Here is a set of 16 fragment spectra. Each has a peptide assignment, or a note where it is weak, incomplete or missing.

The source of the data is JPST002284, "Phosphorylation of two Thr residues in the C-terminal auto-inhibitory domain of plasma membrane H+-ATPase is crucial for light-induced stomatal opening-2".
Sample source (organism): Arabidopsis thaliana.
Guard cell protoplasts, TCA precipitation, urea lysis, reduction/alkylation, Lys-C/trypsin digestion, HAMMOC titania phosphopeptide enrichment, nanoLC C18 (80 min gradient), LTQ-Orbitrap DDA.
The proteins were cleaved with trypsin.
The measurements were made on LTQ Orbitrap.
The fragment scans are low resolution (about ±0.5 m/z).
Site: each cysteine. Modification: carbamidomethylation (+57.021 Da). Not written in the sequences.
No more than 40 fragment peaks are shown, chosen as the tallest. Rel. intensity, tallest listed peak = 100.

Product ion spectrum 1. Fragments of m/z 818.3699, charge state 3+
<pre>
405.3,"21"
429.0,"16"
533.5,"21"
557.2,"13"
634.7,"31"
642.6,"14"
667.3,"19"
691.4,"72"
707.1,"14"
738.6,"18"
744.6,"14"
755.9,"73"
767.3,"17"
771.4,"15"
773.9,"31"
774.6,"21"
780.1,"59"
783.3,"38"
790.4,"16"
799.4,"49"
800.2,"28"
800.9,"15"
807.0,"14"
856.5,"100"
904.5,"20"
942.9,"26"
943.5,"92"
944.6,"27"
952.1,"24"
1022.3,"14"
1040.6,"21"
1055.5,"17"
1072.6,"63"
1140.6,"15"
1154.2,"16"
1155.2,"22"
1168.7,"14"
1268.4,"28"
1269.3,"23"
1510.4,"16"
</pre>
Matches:
  ETES(+79.97)QQAGEDLLESPLLQEEK, 70%
  ET(+79.97)ESQQAGEDLLESPLLQEEK, 25%
Observed mass: 2452.088 Da
Fragment assignments for the first candidate: y3+ (405.3), y4+ (533.5), y7+ (856.5), y8+ (943.5), y9+ (1072.6), y14++ (800.9), b6+ (783.3), b10+ (1155.2), b11+ (1268.4), b11++ (634.7), b12++ (691.4), b13+ (1510.4), b13++ (755.9), b14++ (799.4), b16++ (904.5), y9-NH3+ (1055.5), y10-NH3+ (1168.7), b5-H3PO4+ (557.2), b9-H2O+ (1022.3), b12-H3PO4++ (642.6), b13-H3PO4++ (707.1), b14-H2O++ (790.4), b17-H2O++ (952.1), b19-H3PO4++ or b9+ (1040.6), y8+ isotope (944.6), b11+ isotope (1269.3)

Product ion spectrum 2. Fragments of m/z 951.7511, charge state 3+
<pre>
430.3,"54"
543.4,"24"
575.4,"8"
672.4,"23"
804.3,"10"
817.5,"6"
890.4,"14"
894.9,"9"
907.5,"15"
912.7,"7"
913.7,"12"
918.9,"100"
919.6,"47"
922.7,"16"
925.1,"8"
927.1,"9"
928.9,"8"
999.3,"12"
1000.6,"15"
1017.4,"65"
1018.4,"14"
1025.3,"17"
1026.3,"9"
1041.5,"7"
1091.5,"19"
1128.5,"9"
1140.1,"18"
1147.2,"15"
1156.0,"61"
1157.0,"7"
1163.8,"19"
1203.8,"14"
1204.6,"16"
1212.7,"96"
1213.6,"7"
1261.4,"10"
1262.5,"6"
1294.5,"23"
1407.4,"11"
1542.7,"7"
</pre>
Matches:
  SGGMLETQNVGPEEIS(+79.97)DDEIELPEGK, 90%
PTMs: phosphorylation on S16
Precursor error: +0.1 ppm
Bonds covered: 8 of 25
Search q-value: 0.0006
Observed mass: 2852.231 Da
Stretches of unproven order: S1-L5, T7-Q8, N9-V10, G11-I15, S16-I20, P23-K26
Fragment assignments: y4+ (430.3), y5+ (543.4), y6+ (672.4), y16++ (918.9), y18++ (1025.3), y20++ (1140.1), y21++ (1204.6), b6+ (575.4), b8+ (804.3), b10+ (1017.4), b15+ (1542.7), b21++ (1156.0), b22++ (1212.7), y11-NH3+ (1294.5), b10-NH3+ (1000.6), b21-H2O++ (1147.2), b22-H3PO4++ (1163.8), b22-H2O++ (1203.8), y15++ or a9+ (890.4), b20++ or y20-H3PO4++ (1091.5), y22++ or b23++ (1261.4), b10+ isotope (1018.4)

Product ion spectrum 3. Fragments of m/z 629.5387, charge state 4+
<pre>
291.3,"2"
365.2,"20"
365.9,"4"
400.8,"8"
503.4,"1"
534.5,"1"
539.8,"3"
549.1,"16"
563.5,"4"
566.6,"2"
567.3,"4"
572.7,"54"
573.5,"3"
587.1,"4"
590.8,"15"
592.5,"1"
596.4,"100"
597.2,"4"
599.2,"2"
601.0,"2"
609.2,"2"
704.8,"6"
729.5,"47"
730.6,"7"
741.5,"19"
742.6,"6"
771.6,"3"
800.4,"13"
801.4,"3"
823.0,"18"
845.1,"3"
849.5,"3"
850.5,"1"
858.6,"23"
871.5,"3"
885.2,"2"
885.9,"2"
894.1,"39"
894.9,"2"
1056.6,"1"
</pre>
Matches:
  DGHFLKTSCGS(+79.97)PNYAAPEVISGK, 35%
  DGHFLKT(+79.97)SCGSPNYAAPEVISGK, 30%
  DGHFLKTS(+79.97)CGSPNYAAPEVISGK, 20%
Observed mass: 2514.126 Da
Fragment assignments for the first candidate: y7+ (729.5), y7++ (365.2), y8+ (800.4), y9+ (871.5), b13++ (741.5), b14++ (823.0), b14+++ (549.1), b15++ (858.6), b15+++ (572.7), b16++ (894.1), b11-H3PO4++ (587.1), b15-H2O++ (849.5), b16-H3PO4++ (845.1), b16+++ or b17-H3PO4+++ (596.4), y7+ isotope (730.6), y8+ isotope (801.4)

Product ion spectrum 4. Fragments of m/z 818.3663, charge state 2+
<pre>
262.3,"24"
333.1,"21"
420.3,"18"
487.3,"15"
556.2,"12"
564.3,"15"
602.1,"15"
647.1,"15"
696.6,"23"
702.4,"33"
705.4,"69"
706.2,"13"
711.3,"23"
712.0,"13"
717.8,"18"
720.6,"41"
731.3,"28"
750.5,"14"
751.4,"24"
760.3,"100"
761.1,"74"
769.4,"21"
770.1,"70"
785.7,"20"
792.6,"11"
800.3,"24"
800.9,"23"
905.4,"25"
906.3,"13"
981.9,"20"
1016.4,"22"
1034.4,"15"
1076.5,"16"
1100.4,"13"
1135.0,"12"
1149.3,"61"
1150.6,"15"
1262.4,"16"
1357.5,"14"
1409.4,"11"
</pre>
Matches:
  ILFLDESS(+79.97)SSGSASR, 35%
  ILFLDESSS(+79.97)SGSASR, 30%
  ILFLDES(+79.97)SSSGSASR, 25%
Observed mass: 1634.718 Da
Fragment assignments for the first candidate: y2+ (262.3), y3+ (333.1), y4+ (420.3), y6+ (564.3), y9+ (905.4), y10+ (1034.4), y11+ (1149.3), y12+ (1262.4), y13+ (1409.4), y13++ (705.4), b4+ (487.3), b5+ (602.1), b6+ (731.3), y10-H2O+ (1016.4), b7-H2O+ or y8-H2O+ (800.3), prec-H3PO4++ (769.4), y9+ isotope (906.3)

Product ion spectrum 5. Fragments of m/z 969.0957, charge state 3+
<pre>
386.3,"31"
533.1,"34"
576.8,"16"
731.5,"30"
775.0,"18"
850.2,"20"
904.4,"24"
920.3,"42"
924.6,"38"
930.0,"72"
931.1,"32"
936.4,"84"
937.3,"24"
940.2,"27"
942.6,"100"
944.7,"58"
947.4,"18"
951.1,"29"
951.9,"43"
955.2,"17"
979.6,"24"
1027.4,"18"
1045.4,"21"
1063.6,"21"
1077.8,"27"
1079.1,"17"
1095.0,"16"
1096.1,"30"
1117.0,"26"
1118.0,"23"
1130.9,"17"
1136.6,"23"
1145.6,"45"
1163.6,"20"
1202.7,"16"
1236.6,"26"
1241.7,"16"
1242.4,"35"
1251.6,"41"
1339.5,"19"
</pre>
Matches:
  DTQEAATTSGDS(+79.97)ISSPISVSEQTFPNR, 30%
  DTQEAATTS(+79.97)GDSISSPISVSEQTFPNR, 20%
  DTQEAATTSGDSISSPISVS(+79.97)EQTFPNR, 5%
  DTQEAATT(+79.97)SGDSISSPISVSEQTFPNR, 5%
Observed mass: 2904.265 Da
Fragment assignments for the first candidate: y3+ (386.3), y4+ (533.1), y9+ (1077.8), y13++ (731.5), y14++ (775.0), y20++ (1095.0), y21++ (1145.6), b21-H2O++ (1063.6), b22++ or y21-H2O++ (1136.6), prec-H3PO4+++ (936.4)

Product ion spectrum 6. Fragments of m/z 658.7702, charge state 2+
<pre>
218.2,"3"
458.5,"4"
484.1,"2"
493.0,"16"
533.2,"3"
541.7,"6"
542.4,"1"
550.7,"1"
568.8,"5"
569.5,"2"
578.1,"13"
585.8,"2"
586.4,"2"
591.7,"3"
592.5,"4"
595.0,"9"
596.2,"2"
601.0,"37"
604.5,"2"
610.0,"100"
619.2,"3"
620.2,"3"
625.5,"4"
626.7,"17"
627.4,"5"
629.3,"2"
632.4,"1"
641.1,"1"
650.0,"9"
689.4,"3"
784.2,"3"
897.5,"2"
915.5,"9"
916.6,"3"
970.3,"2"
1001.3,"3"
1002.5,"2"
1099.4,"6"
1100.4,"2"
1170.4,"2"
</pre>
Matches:
  M(+15.99)SS(+79.97)PERWEAK, 95%
PTMs: oxidation on M1 and phosphorylation on S3
Precursor error: -0.7 ppm
Bonds covered: 6 of 9
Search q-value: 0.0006
Observed mass: 1315.526 Da
Stretches of unproven order: M1-S3, P4-E5
Fragment assignments: y2+ (218.2), y4+ (533.2), y5+ (689.4), y7+ (915.5), y7++ (458.5), b6+ (784.2), b7+ (970.3), b8+ (1099.4), b9+ (1170.4), y7-H2O+ (897.5), y8-H3PO4++ (493.0), b8-H3PO4+ (1001.3), prec-H3PO4++ (610.0), prec-H2O++ (650.0), y7+ isotope (916.6), b8-H3PO4+ isotope (1002.5), b8+ isotope (1100.4)

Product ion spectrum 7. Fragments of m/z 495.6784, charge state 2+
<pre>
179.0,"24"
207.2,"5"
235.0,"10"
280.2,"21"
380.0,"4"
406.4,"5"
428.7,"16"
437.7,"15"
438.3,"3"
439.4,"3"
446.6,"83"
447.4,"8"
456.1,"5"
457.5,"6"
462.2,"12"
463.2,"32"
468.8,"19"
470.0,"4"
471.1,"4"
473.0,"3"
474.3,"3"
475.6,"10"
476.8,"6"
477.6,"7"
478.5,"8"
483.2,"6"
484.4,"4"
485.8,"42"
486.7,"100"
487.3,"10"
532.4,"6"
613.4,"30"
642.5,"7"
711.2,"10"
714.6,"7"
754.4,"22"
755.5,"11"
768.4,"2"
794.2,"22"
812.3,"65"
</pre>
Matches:
  RSNS(+79.97)WTC, 50%
  RS(+79.97)NSWTC, 35%
Observed mass: 989.342 Da
Fragment assignments for the first candidate: y1+ (179.0), y2+ (280.2), b5+ (711.2), b6+ (812.3), b5-H3PO4+ (613.4), b6-H2O+ (794.2), prec-H3PO4++ (446.6), prec-H2O++ (486.7)

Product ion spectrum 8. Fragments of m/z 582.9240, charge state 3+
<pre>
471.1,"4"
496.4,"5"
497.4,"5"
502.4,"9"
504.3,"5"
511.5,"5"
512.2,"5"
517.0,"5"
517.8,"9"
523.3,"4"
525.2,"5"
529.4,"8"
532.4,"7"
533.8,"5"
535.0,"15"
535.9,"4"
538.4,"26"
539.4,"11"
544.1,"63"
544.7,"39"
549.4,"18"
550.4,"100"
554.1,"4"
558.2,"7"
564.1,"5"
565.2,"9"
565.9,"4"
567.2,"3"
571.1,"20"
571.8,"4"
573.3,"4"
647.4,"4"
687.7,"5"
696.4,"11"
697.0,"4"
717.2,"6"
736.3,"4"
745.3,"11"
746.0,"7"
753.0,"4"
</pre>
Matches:
  GSLGS(+79.97)TSHRS(+79.97)LAGAASK, 45%
  GSLGS(+79.97)TS(+79.97)HRSLAGAASK, 15%
  GSLGS(+79.97)TSHRSLAGAAS(+79.97)K, 10%
  GSLGST(+79.97)SHRS(+79.97)LAGAASK, 5%
Observed mass: 1745.750 Da
Fragment assignments for the first candidate: y6+ (504.3), y14++ (745.3), y15+++ (535.0), y14-H3PO4++ (696.4), b6-H2O+ (565.2), b11-H3PO4++ (573.3), prec-H3PO4+++ (550.4)

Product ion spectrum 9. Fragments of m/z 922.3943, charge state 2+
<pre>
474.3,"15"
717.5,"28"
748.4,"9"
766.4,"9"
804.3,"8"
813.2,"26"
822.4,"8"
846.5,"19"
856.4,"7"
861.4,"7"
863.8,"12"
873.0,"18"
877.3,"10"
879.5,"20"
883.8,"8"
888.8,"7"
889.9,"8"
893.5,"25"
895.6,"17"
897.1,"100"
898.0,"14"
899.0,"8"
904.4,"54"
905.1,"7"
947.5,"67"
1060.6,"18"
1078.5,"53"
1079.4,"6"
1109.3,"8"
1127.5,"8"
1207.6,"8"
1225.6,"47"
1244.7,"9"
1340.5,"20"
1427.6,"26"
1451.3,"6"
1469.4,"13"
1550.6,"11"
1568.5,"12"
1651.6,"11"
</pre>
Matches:
  VTSESDFMTEY(+79.97)VVTR, 99%
PTMs: phosphorylation on Y11
Precursor error: -0.4 ppm
Bonds covered: 10 of 14
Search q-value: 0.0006
Observed mass: 1842.774 Da
Stretches of unproven order: S3-E4, V12-R15
Fragment assignments: y4+ (474.3), y5+ (717.5), y6+ (846.5), y7+ (947.5), y8+ (1078.5), y9+ (1225.6), y10+ (1340.5), y11+ (1427.6), y13++ (822.4), y14++ (873.0), b7+ (766.4), b10+ (1127.5), y8-H2O+ (1060.6), y9-H2O+ (1207.6), b7-H2O+ (748.4), b8-H2O+ (879.5), b13-H2O+ (1550.6), b14-H2O+ (1651.6), y8+ isotope (1079.4)

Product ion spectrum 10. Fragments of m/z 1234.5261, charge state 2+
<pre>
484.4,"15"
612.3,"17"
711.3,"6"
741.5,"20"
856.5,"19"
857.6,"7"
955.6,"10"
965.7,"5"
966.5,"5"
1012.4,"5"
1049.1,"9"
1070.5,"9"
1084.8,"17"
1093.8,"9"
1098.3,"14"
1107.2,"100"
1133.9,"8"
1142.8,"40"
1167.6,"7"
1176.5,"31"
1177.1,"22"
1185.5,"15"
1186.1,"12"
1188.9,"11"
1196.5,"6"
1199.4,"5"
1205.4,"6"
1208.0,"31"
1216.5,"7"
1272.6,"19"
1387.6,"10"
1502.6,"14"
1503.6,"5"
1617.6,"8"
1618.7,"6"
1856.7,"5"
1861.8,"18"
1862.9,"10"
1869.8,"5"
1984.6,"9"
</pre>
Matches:
  LAAPSS(+79.97)PFDDDSDDVDEQPLVR, 90%
  LAAPS(+79.97)SPFDDDSDDVDEQPLVR, 10%
PTMs: phosphorylation on S6
Precursor error: -2.1 ppm
Bonds covered: 13 of 21
Observed mass: 2467.038 Da
Stretches of unproven order: L1-A2, P4-S6, P7-F8, S12-D13, P19-R22
Fragment assignments for the first candidate: y4+ (484.4), y5+ (612.3), y6+ (741.5), y7+ (856.5), y8+ (955.6), y9+ (1070.5), y11+ (1272.6), y12+ (1387.6), y13+ (1502.6), y14+ (1617.6), y16+ (1861.8), y19++ (1107.2), y20++ (1142.8), b11+ (1196.5), b17+ (1856.7), b18+ (1984.6), y10-H2O+ (1167.6), y17-H3PO4++ (965.7), y20-H3PO4++ (1093.8), b11-H3PO4+ (1098.3), y10+ or b12-H3PO4+ (1185.5), y7+ isotope (857.6), y13+ isotope (1503.6), y14+ isotope (1618.7), y16+ isotope (1862.9)

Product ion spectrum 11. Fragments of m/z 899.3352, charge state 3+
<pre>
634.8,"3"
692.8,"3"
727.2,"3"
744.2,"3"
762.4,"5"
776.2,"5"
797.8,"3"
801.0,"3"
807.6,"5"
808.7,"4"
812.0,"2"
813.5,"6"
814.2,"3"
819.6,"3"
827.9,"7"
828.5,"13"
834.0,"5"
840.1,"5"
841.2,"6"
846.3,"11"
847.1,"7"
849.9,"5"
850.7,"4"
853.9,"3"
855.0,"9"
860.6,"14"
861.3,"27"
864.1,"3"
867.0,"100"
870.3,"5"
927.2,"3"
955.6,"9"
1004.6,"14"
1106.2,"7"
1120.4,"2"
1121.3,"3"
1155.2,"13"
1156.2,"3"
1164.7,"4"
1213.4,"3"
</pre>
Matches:
  AAESS(+79.97)YGEEAAS(+79.97)DHQYGEVNHER, 60%
  AAES(+79.97)SYGEEAAS(+79.97)DHQYGEVNHER, 20%
  AAESSY(+79.97)GEEAAS(+79.97)DHQYGEVNHER, 5%
Observed mass: 2694.984 Da
Fragment assignments for the first candidate: y17++ (1004.6), y13-H3PO4++ (762.4), y17-H3PO4++ (955.6), prec-H3PO4+++ (867.0)

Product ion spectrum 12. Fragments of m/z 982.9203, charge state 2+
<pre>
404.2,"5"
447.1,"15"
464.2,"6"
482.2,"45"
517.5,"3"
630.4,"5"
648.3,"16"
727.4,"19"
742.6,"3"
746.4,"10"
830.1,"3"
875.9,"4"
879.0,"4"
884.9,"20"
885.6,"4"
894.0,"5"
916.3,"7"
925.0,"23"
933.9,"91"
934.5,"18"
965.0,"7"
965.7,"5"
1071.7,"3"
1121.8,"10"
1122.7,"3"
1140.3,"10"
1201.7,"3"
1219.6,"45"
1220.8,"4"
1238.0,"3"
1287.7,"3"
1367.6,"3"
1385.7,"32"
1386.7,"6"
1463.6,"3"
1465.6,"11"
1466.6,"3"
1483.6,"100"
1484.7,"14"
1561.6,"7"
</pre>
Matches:
  AHGTDPS(+79.97)PPMS(+79.97)PILGATR, 99%
PTMs: phosphorylation on S7 and phosphorylation on S11
Precursor error: -0.2 ppm
Bonds covered: 7 of 17
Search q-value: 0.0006
Observed mass: 1963.826 Da
Stretches of unproven order: A1-H2, G3-D5, P6-S7, P8-S11, G15-R18
Fragment assignments: y4+ (404.2), y5+ (517.5), y6+ (630.4), y7+ (727.4), y11+ (1219.6), y13+ (1483.6), y13++ (742.6), y16++ (879.0), b5+ (482.2), b7+ (746.4), b14+ (1561.6), y11-H3PO4+ (1121.8), y11-H2O+ (1201.7), y13-H3PO4+ (1385.7), y13-H2O+ (1465.6), y16-H3PO4++ (830.1), b7-H3PO4+ (648.3), b11-H3PO4+ (1140.3), b14-H3PO4+ (1463.6), prec-H3PO4++ (933.9), y11+ isotope (1220.8), y13+ isotope (1484.7)

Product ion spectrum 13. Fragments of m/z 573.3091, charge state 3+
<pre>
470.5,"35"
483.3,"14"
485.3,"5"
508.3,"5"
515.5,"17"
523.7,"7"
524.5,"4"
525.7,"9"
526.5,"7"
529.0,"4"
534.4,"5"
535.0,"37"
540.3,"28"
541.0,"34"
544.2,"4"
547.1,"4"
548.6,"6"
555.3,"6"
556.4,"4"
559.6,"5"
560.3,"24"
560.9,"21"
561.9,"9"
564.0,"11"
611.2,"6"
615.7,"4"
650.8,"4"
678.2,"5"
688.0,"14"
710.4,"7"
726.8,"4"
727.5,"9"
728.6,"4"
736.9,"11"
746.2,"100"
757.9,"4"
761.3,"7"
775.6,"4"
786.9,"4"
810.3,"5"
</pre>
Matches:
  VKATTPT(+79.97)PDKEPLLK, 60%
  VKATT(+79.97)PTPDKEPLLK, 30%
  VKAT(+79.97)TPTPDKEPLLK, 5%
Observed mass: 1716.905 Da
Fragment assignments for the first candidate: y6+ (727.5), y13++ (746.2), b5-H2O+ (483.3), y8++ or y4+ (470.5), b10++ or y10-H3PO4++ (560.3), prec-H3PO4+++ (541.0), y6+ isotope (728.6)

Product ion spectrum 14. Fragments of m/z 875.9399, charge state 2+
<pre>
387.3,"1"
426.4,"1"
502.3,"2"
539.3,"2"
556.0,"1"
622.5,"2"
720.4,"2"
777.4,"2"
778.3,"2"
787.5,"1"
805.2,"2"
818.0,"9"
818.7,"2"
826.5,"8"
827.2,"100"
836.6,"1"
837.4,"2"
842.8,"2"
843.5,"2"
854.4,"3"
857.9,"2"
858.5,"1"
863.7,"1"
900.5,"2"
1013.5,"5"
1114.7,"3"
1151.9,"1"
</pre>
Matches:
  RSIS(+79.97)ITPEIGDDIVR, 50%
  RS(+79.97)ISITPEIGDDIVR, 40%
  RSISIT(+79.97)PEIGDDIVR, 5%
Observed mass: 1749.865 Da
Fragment assignments for the first candidate: y3+ (387.3), y4+ (502.3), y9+ (1013.5), y10+ (1114.7), b5-H3PO4+ (539.3), b6-H2O+ (720.4), prec-H3PO4++ (827.2)

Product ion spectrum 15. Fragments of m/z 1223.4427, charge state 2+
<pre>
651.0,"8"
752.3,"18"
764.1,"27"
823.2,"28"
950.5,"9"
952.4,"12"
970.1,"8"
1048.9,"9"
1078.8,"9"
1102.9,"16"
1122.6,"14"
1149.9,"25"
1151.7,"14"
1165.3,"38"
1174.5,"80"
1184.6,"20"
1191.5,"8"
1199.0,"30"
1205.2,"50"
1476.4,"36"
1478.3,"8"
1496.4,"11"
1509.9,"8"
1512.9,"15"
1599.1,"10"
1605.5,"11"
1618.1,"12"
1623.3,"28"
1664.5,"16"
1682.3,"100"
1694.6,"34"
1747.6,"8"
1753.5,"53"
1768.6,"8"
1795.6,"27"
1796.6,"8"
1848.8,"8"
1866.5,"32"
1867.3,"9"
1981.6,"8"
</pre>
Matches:
  YQLDMTAFDS(+79.97)EDGEALDDDSE, 90%
PTMs: phosphorylation on S10
Precursor error: -0.8 ppm
Bonds covered: 9 of 20
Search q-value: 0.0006
Observed mass: 2444.871 Da
Stretches of unproven order: Y1-M5, D9-D12, G13-E14, D18-E21
Fragment assignments: y7+ (764.1), y9+ (950.5), y13+ (1476.4), y14+ (1623.3), y15+ (1694.6), y16+ (1795.6), b5+ (651.0), b6+ (752.3), b7+ (823.2), b8+ (970.1), b12+ (1496.4), b14+ (1682.3), b15+ (1753.5), b16+ (1866.5), b17+ (1981.6), y14-H2O+ (1605.5), b8-H2O+ (952.4), b12-H2O+ (1478.3), b14-H2O+ (1664.5), b16-H3PO4+ (1768.6), b16-H2O+ (1848.8), prec-H3PO4++ (1174.5), y16+ isotope (1796.6)

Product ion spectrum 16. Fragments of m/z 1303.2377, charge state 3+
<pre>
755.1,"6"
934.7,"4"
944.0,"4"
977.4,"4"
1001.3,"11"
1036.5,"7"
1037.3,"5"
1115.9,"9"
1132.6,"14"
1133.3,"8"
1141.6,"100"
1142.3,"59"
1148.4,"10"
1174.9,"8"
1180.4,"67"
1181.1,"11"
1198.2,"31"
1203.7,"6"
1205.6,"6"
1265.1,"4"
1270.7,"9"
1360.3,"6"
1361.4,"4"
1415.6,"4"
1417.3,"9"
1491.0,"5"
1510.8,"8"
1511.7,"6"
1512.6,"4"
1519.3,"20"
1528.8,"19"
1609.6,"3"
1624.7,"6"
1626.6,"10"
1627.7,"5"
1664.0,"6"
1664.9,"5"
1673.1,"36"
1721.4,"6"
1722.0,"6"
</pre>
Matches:
  SDS(+79.97)PPPPLGFNNPLLPLANTYDDDDEEEENEQKK, 75%
  S(+79.97)DSPPPPLGFNNPLLPLANTYDDDDEEEENEQKK, 15%
Observed mass: 3906.691 Da
Fragment assignments for the first candidate: y15++ (944.0), y16++ (1001.3), y17++ (1036.5), y19++ (1141.6), y20++ (1198.2), y23++ (1360.3), y24++ (1417.3), y25++ (1491.0), y26++ (1519.3), y29++ (1673.1), y29+++ (1115.9), y30++ (1721.4), y30+++ (1148.4), y31+++ (1180.4), b15+ (1626.6), y19-H2O++ (1132.6), b10-H3PO4+ (977.4), b12-H3PO4+ (1205.6), b14-H3PO4+ (1415.6), b15-H3PO4+ (1528.8), prec-H3PO4+++ (1270.7), b15+ isotope (1627.7)